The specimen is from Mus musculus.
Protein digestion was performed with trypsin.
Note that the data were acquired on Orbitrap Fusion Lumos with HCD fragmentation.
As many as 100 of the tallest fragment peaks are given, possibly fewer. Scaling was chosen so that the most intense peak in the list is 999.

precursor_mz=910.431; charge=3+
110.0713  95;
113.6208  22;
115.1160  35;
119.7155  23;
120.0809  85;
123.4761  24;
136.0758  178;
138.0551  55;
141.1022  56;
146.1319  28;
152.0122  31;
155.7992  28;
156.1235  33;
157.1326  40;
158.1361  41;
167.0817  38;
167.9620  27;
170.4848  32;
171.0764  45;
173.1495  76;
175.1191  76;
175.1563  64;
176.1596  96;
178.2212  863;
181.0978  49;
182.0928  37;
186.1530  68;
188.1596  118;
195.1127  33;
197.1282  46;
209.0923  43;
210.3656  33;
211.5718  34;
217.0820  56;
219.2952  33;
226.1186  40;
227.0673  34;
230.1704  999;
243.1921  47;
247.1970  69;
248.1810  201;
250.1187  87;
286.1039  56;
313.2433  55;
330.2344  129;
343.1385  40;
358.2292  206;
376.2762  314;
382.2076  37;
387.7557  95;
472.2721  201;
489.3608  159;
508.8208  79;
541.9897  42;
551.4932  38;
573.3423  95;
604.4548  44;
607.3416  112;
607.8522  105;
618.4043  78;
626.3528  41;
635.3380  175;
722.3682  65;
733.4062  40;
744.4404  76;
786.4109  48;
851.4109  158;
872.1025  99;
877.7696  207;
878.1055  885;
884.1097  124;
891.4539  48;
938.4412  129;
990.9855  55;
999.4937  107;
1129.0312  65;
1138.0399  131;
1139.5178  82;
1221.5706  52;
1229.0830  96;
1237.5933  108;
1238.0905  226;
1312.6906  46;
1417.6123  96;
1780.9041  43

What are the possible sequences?
(tmt)-QNYSESSNYDS(ph)ELEREIK(tmt) [0.99]

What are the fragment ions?
136.0758 imm. Y, 230.1704 whole tag, 330.2344 a1, 358.2292 b1, 376.2762 y1, 387.7557 y4²⁺, 472.2721 b2, 489.3608 y2, 508.8208 y6²⁺, 573.3423 y7²⁺, 607.3416 a3, 607.8522 y8-H3PO4²⁺, 618.4043 y3, 635.3380 b3, 722.3682 b4, 851.4109 b5, 877.7696 precursor-H3PO4³⁺, 938.4412 b6, 1139.5178 b8, 1417.6123 b10, 1780.9041 y13-H3PO4

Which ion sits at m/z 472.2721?
Ion: b2. m/z: 472.2721. Corresponds to the first 2 residues (QN), charge 1+.

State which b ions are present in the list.
b1, b2, b3, b4, b5, b6, b8 and b10.

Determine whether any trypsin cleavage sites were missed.
1, namely after R15.

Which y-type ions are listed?
y1, y2, y3, y4, y6 and y7.